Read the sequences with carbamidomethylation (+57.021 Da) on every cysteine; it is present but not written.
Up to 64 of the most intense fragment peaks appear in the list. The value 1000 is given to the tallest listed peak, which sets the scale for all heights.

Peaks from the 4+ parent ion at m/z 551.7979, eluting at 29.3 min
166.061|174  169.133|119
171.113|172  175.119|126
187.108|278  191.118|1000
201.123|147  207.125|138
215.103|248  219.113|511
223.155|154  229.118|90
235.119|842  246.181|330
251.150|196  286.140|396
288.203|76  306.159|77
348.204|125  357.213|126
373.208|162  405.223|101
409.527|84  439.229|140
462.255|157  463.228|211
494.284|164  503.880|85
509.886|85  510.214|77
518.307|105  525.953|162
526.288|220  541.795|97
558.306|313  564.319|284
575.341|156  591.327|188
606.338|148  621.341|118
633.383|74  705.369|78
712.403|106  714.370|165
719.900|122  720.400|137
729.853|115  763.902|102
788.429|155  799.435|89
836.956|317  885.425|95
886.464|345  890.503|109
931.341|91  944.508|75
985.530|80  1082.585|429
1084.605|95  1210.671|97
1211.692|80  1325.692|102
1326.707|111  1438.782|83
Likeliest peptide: FAVDVPHIDKPVSSHLSEVK 0.99
Mods: none
Monoisotopic mass: 2203.1637 Da
Intensity explained: 71%
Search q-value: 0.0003
Protein match: Propionyl-CoA carboxylase alpha chain, mitochondrial (M513_06732, A0A085M555)
Measured neutral mass: 2203.162 Da
Order not fixed by the main ion series: F1-A2, V3-D4, I8-D9, S17-E18, V19-K20
Annotation:
m/z 171.113: internal AV
m/z 187.108: internal VS
m/z 191.118: a2
m/z 201.123: internal LS
m/z 207.125: internal PH-CO
m/z 215.103: internal VD
m/z 219.113: b2
m/z 223.155: internal HI-CO
m/z 229.118: internal ID
m/z 235.119: internal PH
m/z 246.181: y2
m/z 251.150: internal HI
m/z 286.140: internal AVD
m/z 348.204: internal PHI
m/z 357.213: y3-H2O
m/z 462.255: y4
m/z 463.228: internal PHID
m/z 525.953: y14+++
m/z 526.288: y14+++ M+1
m/z 541.795: y10++
m/z 558.306: y15+++
m/z 575.341: y5
m/z 591.327: y16+++
m/z 712.403: y6
m/z 719.900: y13++
m/z 720.400: y13++ M+1
m/z 788.429: y14++
m/z 799.435: y7
m/z 836.956: y15++
m/z 886.464: y8
m/z 985.530: y9
m/z 1082.585: y10
m/z 1210.671: y11
m/z 1438.782: y13

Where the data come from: The sample is from Trichuris suis. Protease for the digest: trypsin. Spectra from Q Exactive.